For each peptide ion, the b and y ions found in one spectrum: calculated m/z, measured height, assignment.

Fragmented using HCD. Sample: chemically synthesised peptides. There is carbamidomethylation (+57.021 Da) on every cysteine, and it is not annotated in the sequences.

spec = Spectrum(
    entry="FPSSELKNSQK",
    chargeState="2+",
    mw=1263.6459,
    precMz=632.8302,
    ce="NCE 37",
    ions=[
    (147.113, 340, "y1"),
    (245.128, 280, "b2"),
    (275.171, 30, "y2"),
    (332.160, 40, "b3"),
    (362.203, 210, "y3"),
    (467.254, 120, "y8 2+"),
    (476.246, 460, "y4"),
    (510.770, 200, "y9 2+"),
    (548.235, 40, "b5"),
    (559.296, 770, "y10 2+"),
    (604.341, 370, "y5"),
    (717.425, 340, "y6"),
    (846.468, 220, "y7"),
    (933.500, 410, "y8"),
    (1020.532, 1000, "y9"),
    (1117.585, 120, "y10")
]
)

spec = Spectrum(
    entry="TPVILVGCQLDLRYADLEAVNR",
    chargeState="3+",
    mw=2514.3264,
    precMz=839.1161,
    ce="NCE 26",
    ions=[
    (175.119, 20, "y1"),
    (199.108, 120, "b2"),
    (298.176, 300, "b3"),
    (411.260, 260, "b4"),
    (459.267, 40, "y4"),
    (524.344, 210, "b5"),
    (588.310, 20, "y5"),
    (603.815, 20, "y10 2+"),
    (623.413, 130, "b6"),
    (660.357, 280, "y11 2+"),
    (680.434, 30, "b7"),
    (701.394, 90, "y6"),
    (717.870, 20, "y12 2+"),
    (774.412, 30, "y13 2+"),
    (816.421, 30, "y7"),
    (838.442, 50, "y14 2+"),
    (887.458, 20, "y8"),
    (907.977, 10, "b16 2+"),
    (918.457, 160, "y15 2+"),
    (946.968, 1000, "y16 2+"),
    (996.502, 820, "y17 2+"),
    (1050.521, 20, "y9"),
    (1053.044, 900, "y18 2+"),
    (1109.586, 510, "y19 2+"),
    (1159.120, 230, "y20 2+"),
    (1196.634, 30, "b11"),
    (1319.707, 10, "y11")
]
)

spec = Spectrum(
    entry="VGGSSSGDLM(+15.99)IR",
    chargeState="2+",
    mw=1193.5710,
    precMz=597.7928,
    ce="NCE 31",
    ions=[
    (157.097, 510, "b2"),
    (175.119, 150, "y1"),
    (214.119, 340, "b3"),
    (288.203, 120, "y2"),
    (301.151, 160, "b4"),
    (360.689, 10, "y6 2+"),
    (388.183, 30, "b5"),
    (404.205, 60, "y7 2+"),
    (435.238, 170, "y3"),
    (447.721, 90, "y8 2+"),
    (475.215, 10, "b6"),
    (491.237, 30, "y9 2+"),
    (519.748, 20, "y10 2+"),
    (548.323, 360, "y4"),
    (647.263, 20, "b8"),
    (663.349, 230, "y5"),
    (720.371, 930, "y6"),
    (807.403, 1000, "y7"),
    (894.435, 760, "y8"),
    (981.467, 220, "y9"),
    (1020.467, 30, "b11"),
    (1038.488, 320, "y10"),
    (1095.510, 690, "y11")
]
)

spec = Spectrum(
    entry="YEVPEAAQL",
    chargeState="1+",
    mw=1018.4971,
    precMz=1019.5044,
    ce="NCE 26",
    ions=[
    (260.160, 20, "y2"),
    (293.113, 50, "b2"),
    (392.182, 70, "b3"),
    (402.235, 30, "y4"),
    (618.277, 40, "b5"),
    (628.330, 1000, "y6"),
    (689.314, 150, "b6"),
    (727.398, 130, "y7"),
    (760.351, 230, "b7"),
    (888.410, 170, "b8")
]
)

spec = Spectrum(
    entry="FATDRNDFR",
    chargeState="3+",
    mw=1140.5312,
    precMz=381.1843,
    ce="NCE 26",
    ions=[
    (175.119, 40, "y1"),
    (219.113, 70, "b2"),
    (322.187, 600, "y2"),
    (354.183, 80, "y5 2+"),
    (411.696, 40, "y6 2+"),
    (462.220, 760, "y7 2+"),
    (497.739, 1000, "y8 2+"),
    (551.257, 20, "y4")
]
)

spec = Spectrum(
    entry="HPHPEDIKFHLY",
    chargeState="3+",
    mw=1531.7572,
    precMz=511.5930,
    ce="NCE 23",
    ions=[
    (182.081, 545, "y1"),
    (235.119, 727, "b2"),
    (295.165, 182, "y2"),
    (299.640, 91, "b5 2+"),
    (357.154, 136, "b6 2+"),
    (372.178, 182, "b3"),
    (410.739, 1000, "y6 2+"),
    (468.253, 91, "y7 2+"),
    (551.277, 45, "b9 2+"),
    (579.293, 136, "y4"),
    (581.301, 500, "y9 2+"),
    (619.807, 273, "b10 2+"),
    (649.830, 636, "y10 2+"),
    (676.349, 227, "b11 2+"),
    (698.356, 772, "y11 2+"),
    (707.388, 91, "y5"),
    (713.300, 454, "b6"),
    (826.384, 45, "b7"),
    (935.499, 91, "y7"),
    (1161.594, 136, "y9")
]
)

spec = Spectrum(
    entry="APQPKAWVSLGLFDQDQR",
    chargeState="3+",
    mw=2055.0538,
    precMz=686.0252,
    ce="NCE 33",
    ions=[
    (169.097, 60, "b2"),
    (175.119, 110, "y1"),
    (297.156, 80, "b3"),
    (303.178, 680, "y2"),
    (394.208, 10, "b4"),
    (404.683, 80, "y6 2+"),
    (418.204, 80, "y3"),
    (439.748, 30, "b8 2+"),
    (483.264, 80, "b9 2+"),
    (522.303, 40, "b5"),
    (539.806, 10, "b10 2+"),
    (546.263, 480, "y4"),
    (568.317, 50, "b11 2+"),
    (593.341, 50, "b6"),
    (661.290, 680, "y5"),
    (779.420, 130, "b7"),
    (808.358, 1000, "y6"),
    (878.488, 100, "b8"),
    (880.460, 30, "y15 2+"),
    (921.442, 230, "y7"),
    (944.489, 20, "y16 2+"),
    (965.520, 150, "b9"),
    (978.464, 880, "y8"),
    (1078.604, 40, "b10"),
    (1091.548, 120, "y9"),
    (1135.626, 200, "b11"),
    (1178.580, 180, "y10"),
    (1248.710, 40, "b12"),
    (1277.648, 20, "y11"),
    (1534.765, 10, "y13")
]
)